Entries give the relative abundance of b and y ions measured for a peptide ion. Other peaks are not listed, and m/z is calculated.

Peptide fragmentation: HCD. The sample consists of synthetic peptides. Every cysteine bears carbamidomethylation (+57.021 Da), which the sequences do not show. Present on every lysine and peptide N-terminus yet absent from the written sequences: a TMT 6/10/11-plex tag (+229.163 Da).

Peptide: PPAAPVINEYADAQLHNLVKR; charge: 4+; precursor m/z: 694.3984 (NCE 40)
> peak 175.119 / 190 <y1>
> peak 429.790 / 10 <y5^2>
> peak 495.313 / 210 <b3>
> peak 498.319 / 120 <y6^2>
> peak 532.377 / 30 <y2>
> peak 554.861 / 100 <y7^2>
> peak 566.350 / 1000 <b4>
> peak 618.891 / 50 <y8^2>
> peak 631.445 / 20 <y3>
> peak 654.409 / 300 <y9^2>
> peak 663.403 / 90 <b5>
> peak 711.923 / 150 <y10^2>
> peak 744.529 / 20 <y4>
> peak 747.441 / 230 <y11^2>
> peak 762.471 / 580 <b6>
> peak 784.439 / 10 <y19^3>
> peak 828.973 / 180 <y12^2>
> peak 858.572 / 80 <y5>
> peak 875.555 / 110 <b7>
> peak 893.494 / 70 <y13^2>
> peak 950.516 / 90 <y14^2>
> peak 989.598 / 40 <b8>
> peak 995.631 / 100 <y6>
> peak 1007.058 / 10 <y15^2>
> peak 1108.715 / 50 <y7>
> peak 1118.641 / 30 <b9>
> peak 1236.774 / 20 <y8>
> peak 1307.811 / 10 <y9>
> peak 1422.838 / 20 <y10>
> peak 1493.875 / 10 <y11>

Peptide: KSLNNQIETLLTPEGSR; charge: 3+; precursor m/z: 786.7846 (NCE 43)
> peak 175.119 / 420 <y1>
> peak 262.151 / 40 <y2>
> peak 273.138 / 30 <y5^2>
> peak 294.218 / 100 <b1^2>
> peak 319.172 / 510 <y3>
> peak 337.734 / 200 <b2^2>
> peak 394.276 / 170 <b3^2>
> peak 448.215 / 50 <y4>
> peak 451.297 / 460 <b4^2>
> peak 508.319 / 780 <b5^2>
> peak 545.268 / 430 <y5>
> peak 572.348 / 1000 <b6^2>
> peak 587.428 / 190 <b1>
> peak 628.890 / 190 <b7^2>
> peak 646.315 / 200 <y6>
> peak 674.460 / 90 <b2>
> peak 693.411 / 270 <b8^2>
> peak 743.935 / 90 <b9^2>
> peak 759.400 / 220 <y7>
> peak 787.544 / 30 <b3>
> peak 872.484 / 130 <y8>
> peak 901.587 / 80 <b4>
> peak 973.531 / 220 <y9>
> peak 1015.630 / 110 <b5>
> peak 1102.574 / 230 <y10>
> peak 1143.689 / 60 <b6>
> peak 1215.658 / 80 <y11>
> peak 1343.717 / 20 <y12>

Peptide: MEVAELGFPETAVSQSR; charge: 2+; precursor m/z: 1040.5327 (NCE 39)
> peak 175.119 / 160 <y1>
> peak 262.151 / 80 <y2>
> peak 361.211 / 360 <b1>
> peak 390.210 / 50 <y3>
> peak 477.242 / 120 <y4>
> peak 490.253 / 1000 <b2>
> peak 576.310 / 60 <y5>
> peak 589.322 / 470 <b3>
> peak 647.347 / 70 <y6>
> peak 660.359 / 400 <b4>
> peak 748.395 / 230 <y7>
> peak 789.401 / 680 <b5>
> peak 877.437 / 30 <y8>
> peak 902.485 / 250 <b6>
> peak 959.507 / 440 <b7>
> peak 974.490 / 390 <y9>
> peak 1106.575 / 280 <b8>
> peak 1121.559 / 90 <y10>
> peak 1178.580 / 350 <y11>
> peak 1291.664 / 260 <y12>
> peak 1332.671 / 30 <b10>
> peak 1420.707 / 110 <y13>
> peak 1491.744 / 190 <y14>
> peak 1590.812 / 80 <y15>
> peak 1719.855 / 50 <y16>
> peak 1905.947 / 10 <b16>

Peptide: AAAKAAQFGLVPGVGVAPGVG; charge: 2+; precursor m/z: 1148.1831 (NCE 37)
> peak 175.108 / 50 <y2>
> peak 232.129 / 30 <y3>
> peak 301.207 / 50 <b1>
> peak 329.182 / 530 <y4>
> peak 372.244 / 40 <b2>
> peak 400.219 / 180 <y5>
> peak 443.282 / 30 <b3>
> peak 694.427 / 1000 <b10^2>
> peak 743.961 / 710 <b11^2>
> peak 800.539 / 130 <b4>
> peak 809.452 / 70 <y10>
> peak 820.998 / 50 <b13^2>
> peak 871.577 / 110 <b5>
> peak 899.043 / 30 <b15^2>
> peak 942.614 / 100 <b6>
> peak 1070.672 / 120 <b7>
> peak 1217.741 / 70 <b8>
> peak 1274.762 / 140 <b9>
> peak 1387.846 / 250 <b10>
> peak 1486.915 / 190 <b11>

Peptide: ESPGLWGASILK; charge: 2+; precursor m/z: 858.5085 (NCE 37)
> peak 359.213 / 920 <b1>
> peak 376.276 / 1000 <y1>
> peak 446.245 / 920 <b2>
> peak 489.360 / 780 <y2>
> peak 502.311 / 10 <y7^2>
> peak 543.298 / 30 <b3>
> peak 600.319 / 350 <b4>
> peak 602.444 / 310 <y3>
> peak 635.890 / 70 <y10^2>
> peak 679.406 / 30 <y11^2>
> peak 689.476 / 410 <y4>
> peak 713.403 / 620 <b5>
> peak 760.513 / 200 <y5>
> peak 817.534 / 770 <y6>
> peak 899.482 / 310 <b6>
> peak 956.504 / 210 <b7>
> peak 1003.614 / 500 <y7>
> peak 1027.541 / 220 <b8>
> peak 1114.573 / 410 <b9>
> peak 1116.698 / 80 <y8>
> peak 1173.719 / 100 <y9>
> peak 1227.657 / 220 <b10>
> peak 1270.772 / 470 <y10>
> peak 1340.741 / 180 <b11>
> peak 1357.804 / 220 <y11>

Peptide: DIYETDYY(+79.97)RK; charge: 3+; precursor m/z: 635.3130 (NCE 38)
> peak 266.692 / 40 <y2^2>
> peak 345.197 / 430 <b1>
> peak 376.276 / 260 <y1>
> peak 388.207 / 40 <y3^2>
> peak 458.281 / 250 <b2>
> peak 469.739 / 1000 <y4^2>
> peak 527.252 / 40 <y5^2>
> peak 577.776 / 150 <y6^2>
> peak 621.345 / 150 <b3>
> peak 642.297 / 10 <y7^2>
> peak 723.829 / 50 <y8^2>
> peak 750.387 / 130 <b4>
> peak 764.832 / 40 <b9^2>
> peak 780.371 / 80 <y9^2>
> peak 851.435 / 30 <b5>
> peak 966.462 / 180 <b6>

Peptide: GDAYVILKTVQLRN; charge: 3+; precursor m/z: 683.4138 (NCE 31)
> peak 133.061 / 122 <y1>
> peak 287.192 / 82 <b1>
> peak 289.162 / 143 <y2>
> peak 402.219 / 592 <b2>
> peak 473.256 / 163 <b3>
> peak 530.305 / 163 <y4>
> peak 544.343 / 143 <y7^2>
> peak 600.885 / 347 <y8^2>
> peak 629.373 / 163 <y5>
> peak 636.319 / 408 <b4>
> peak 657.427 / 388 <y9^2>
> peak 659.910 / 1000 <b8^2>
> peak 706.961 / 143 <y10^2>
> peak 710.434 / 429 <b9^2>
> peak 730.421 / 245 <y6>
> peak 735.387 / 571 <b5>
> peak 759.968 / 469 <b10^2>
> peak 788.493 / 102 <y11^2>
> peak 823.998 / 959 <b11^2>
> peak 848.472 / 184 <b6>
> peak 880.540 / 184 <b12^2>
> peak 881.525 / 184 <y13^2>
> peak 961.556 / 61 <b7>
> peak 1087.678 / 102 <y7>
> peak 1200.763 / 82 <y8>

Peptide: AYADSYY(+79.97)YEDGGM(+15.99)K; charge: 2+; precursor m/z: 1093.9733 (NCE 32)
> peak 301.207 / 430 <b1>
> peak 376.276 / 260 <y1>
> peak 464.271 / 340 <b2>
> peak 523.311 / 30 <y2>
> peak 535.308 / 260 <b3>
> peak 580.333 / 30 <y3>
> peak 637.354 / 410 <y4>
> peak 650.335 / 1000 <b4>
> peak 737.367 / 160 <b5>
> peak 752.381 / 90 <y5>
> peak 881.424 / 40 <y6>
> peak 900.430 / 130 <b6>
> peak 1044.487 / 90 <y7>
> peak 1143.460 / 110 <b7>
> peak 1287.517 / 40 <y8>
> peak 1306.523 / 40 <b8>
> peak 1435.566 / 60 <b9>
> peak 1450.580 / 10 <y9>
> peak 1537.612 / 100 <y10>
> peak 1550.593 / 230 <b10>
> peak 1607.614 / 20 <b11>
> peak 1652.639 / 20 <y11>
> peak 1664.635 / 30 <b12>
> peak 1723.676 / 20 <y12>
> peak 1811.671 / 20 <b13>
> peak 1886.739 / 20 <y13>

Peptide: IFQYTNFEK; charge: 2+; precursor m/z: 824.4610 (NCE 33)
> peak 343.254 / 1000 <b1>
> peak 376.276 / 610 <y1>
> peak 490.323 / 440 <b2>
> peak 505.318 / 190 <y2>
> peak 618.381 / 580 <b3>
> peak 652.387 / 240 <y3>
> peak 766.430 / 220 <y4>
> peak 781.445 / 250 <b4>
> peak 867.477 / 390 <y5>
> peak 882.492 / 160 <b5>
> peak 996.535 / 140 <b6>
> peak 1030.541 / 290 <y6>
> peak 1143.604 / 140 <b7>
> peak 1158.599 / 210 <y7>
> peak 1272.646 / 120 <b8>
> peak 1305.668 / 470 <y8>

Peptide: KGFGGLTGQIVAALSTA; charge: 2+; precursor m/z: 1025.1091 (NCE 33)
> peak 191.103 / 20 <y2>
> peak 278.135 / 20 <y3>
> peak 587.428 / 30 <b1>
> peak 588.861 / 20 <b8^2>
> peak 652.890 / 570 <b9^2>
> peak 709.432 / 730 <b10^2>
> peak 758.966 / 800 <b11^2>
> peak 791.518 / 20 <b3>
> peak 794.485 / 1000 <b12^2>
> peak 830.003 / 880 <b13^2>
> peak 848.539 / 10 <b4>
> peak 886.545 / 160 <b14^2>
> peak 930.061 / 70 <b15^2>
> peak 1018.645 / 20 <b6>
> peak 1119.693 / 30 <b7>
> peak 1176.714 / 10 <b8>
> peak 1304.773 / 60 <b9>
> peak 1417.857 / 40 <b10>
> peak 1516.925 / 30 <b11>
> peak 1587.962 / 20 <b12>

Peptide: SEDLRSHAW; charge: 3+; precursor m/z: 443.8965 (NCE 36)
> peak 205.097 / 310 <y1>
> peak 276.134 / 90 <y2>
> peak 317.202 / 50 <b1>
> peak 385.209 / 40 <y6^2>
> peak 415.732 / 190 <b5^2>
> peak 446.245 / 100 <b2>
> peak 459.248 / 130 <b6^2>
> peak 527.778 / 240 <b7^2>
> peak 561.272 / 1000 <b3>
> peak 563.296 / 50 <b8^2>
> peak 656.326 / 20 <y5>
> peak 674.356 / 60 <b4>
> peak 917.489 / 40 <b6>

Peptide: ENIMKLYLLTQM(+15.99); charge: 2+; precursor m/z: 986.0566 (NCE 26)
> peak 166.053 / 50 <y1>
> peak 294.112 / 230 <y2>
> peak 359.213 / 100 <b1>
> peak 395.159 / 280 <y3>
> peak 473.256 / 40 <b2>
> peak 508.244 / 130 <y4>
> peak 586.340 / 80 <b3>
> peak 594.365 / 110 <b6^2>
> peak 621.328 / 90 <y5>
> peak 675.896 / 240 <b7^2>
> peak 717.380 / 60 <b4>
> peak 732.438 / 580 <b8^2>
> peak 784.391 / 70 <y6>
> peak 788.980 / 1000 <b9^2>
> peak 839.504 / 710 <b10^2>
> peak 903.534 / 910 <b11^2>
> peak 1074.638 / 90 <b5>
> peak 1187.722 / 80 <b6>
> peak 1350.786 / 80 <b7>
> peak 1463.870 / 60 <b8>
> peak 1576.954 / 90 <b9>
> peak 1678.001 / 50 <b10>

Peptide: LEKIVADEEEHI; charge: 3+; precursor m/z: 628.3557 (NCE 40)
> peak 269.161 / 480 <y2>
> peak 343.254 / 80 <b1>
> peak 398.203 / 40 <y3>
> peak 415.281 / 150 <b3^2>
> peak 471.823 / 280 <b4^2>
> peak 521.357 / 310 <b5^2>
> peak 527.246 / 10 <y4>
> peak 556.876 / 160 <b6^2>
> peak 614.389 / 1000 <b7^2>
> peak 656.289 / 20 <y5>
> peak 678.911 / 550 <b8^2>
> peak 743.432 / 550 <b9^2>
> peak 807.953 / 270 <b10^2>
> peak 829.555 / 20 <b3>
> peak 942.639 / 20 <b4>
> peak 1041.707 / 10 <b5>
> peak 1227.771 / 10 <b7>

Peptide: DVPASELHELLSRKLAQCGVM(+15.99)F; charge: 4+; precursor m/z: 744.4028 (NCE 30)
> peak 166.086 / 375 <y1>
> peak 313.122 / 688 <y2>
> peak 345.197 / 188 <b1>
> peak 444.266 / 375 <b2>
> peak 539.790 / 438 <b8^2>
> peak 604.311 / 562 <b9^2>
> peak 612.355 / 250 <b4>
> peak 660.854 / 188 <b10^2>
> peak 678.699 / 375 <y15^3>
> peak 699.387 / 188 <b5>
> peak 716.424 / 250 <b15^3>
> peak 717.396 / 188 <b11^2>
> peak 771.410 / 62 <y11^2>
> peak 782.790 / 250 <b17^3>
> peak 827.952 / 125 <y12^2>
> peak 828.430 / 812 <b6>
> peak 836.133 / 125 <b18^3>
> peak 855.140 / 625 <b19^3>
> peak 884.494 / 250 <y13^2>
> peak 888.163 / 1000 <b20^3>
> peak 937.175 / 188 <b21^3>
> peak 941.514 / 500 <b7>
> peak 949.016 / 375 <y14^2>
> peak 1017.545 / 250 <y15^2>